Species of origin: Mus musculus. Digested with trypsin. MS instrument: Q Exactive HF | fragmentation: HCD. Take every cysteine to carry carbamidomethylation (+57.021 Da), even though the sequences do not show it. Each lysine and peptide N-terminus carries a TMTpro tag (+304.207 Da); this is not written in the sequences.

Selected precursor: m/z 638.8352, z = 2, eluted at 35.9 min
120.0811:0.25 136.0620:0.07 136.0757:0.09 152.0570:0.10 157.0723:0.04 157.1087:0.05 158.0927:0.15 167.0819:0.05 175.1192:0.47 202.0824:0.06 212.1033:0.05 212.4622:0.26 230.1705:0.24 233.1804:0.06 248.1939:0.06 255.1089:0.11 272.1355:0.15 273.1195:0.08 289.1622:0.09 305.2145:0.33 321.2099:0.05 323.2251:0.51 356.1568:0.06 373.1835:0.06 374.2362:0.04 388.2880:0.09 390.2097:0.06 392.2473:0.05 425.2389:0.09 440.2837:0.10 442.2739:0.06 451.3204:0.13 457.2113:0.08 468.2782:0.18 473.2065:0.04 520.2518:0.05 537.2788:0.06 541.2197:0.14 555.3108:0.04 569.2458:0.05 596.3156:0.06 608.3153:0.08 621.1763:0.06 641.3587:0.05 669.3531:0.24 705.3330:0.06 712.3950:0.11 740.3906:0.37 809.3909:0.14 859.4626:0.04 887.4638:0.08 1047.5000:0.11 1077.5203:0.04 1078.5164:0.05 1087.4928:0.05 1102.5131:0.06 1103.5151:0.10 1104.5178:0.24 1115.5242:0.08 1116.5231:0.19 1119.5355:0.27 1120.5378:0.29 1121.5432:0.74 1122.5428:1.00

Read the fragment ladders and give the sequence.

With a charge of 2+, the precursor at m/z 638.8352 amounts to 1275.656 Da as a neutral molecule.

For the y series, read from the C-terminus and start from water plus a proton (19.018):
y1 175.1192: +156.1014 = R
y2 289.1622: +114.0430 = N
y3 390.2097: +101.0475 = T
y4 537.2788: +147.0691 = F
y5 608.3153: +71.0365 = A
y7 809.3909: +201.0756 = a gap that could be N + S
Delta (MH+ - last y): 467.27 = Y with the terminal +304.21

b series | from N-terminus | start H+ (1.007):
b1 468.2782: +467.2709 = Y with the terminal +304.21
b2 555.3108: +87.0326 = S
b3 669.3531: +114.0423 = N
b4 740.3906: +71.0375 = A
b5 887.4638: +147.0732 = F
Last b -> MH+ - H2O (whole peptide): 371.19 = an unassigned stretch

The peptide matched here is YSNAFTNR; its mass is calculated as 1275.653 Da.

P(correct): 99%
Peak identities:
175.12 → y1
289.16 → y2
390.21 → y3
537.28 → y4
608.32 → y5
809.39 → y7
468.28 → b1
555.31 → b2
669.35 → b3
740.39 → b4
887.46 → b5
157.11 → y1-H2O
158.09 → y1-NH3
272.14 → y2-NH3
373.18 → y3-NH3
520.25 → y4-NH3
705.33 → y6-NH3
440.28 → a1
641.36 → a3
712.40 → a4
859.46 → a5
255.11 → int SNA-H2O
273.12 → int SNA
120.08 → Imm-F
136.08 → Imm-Y
305.21 → tag ion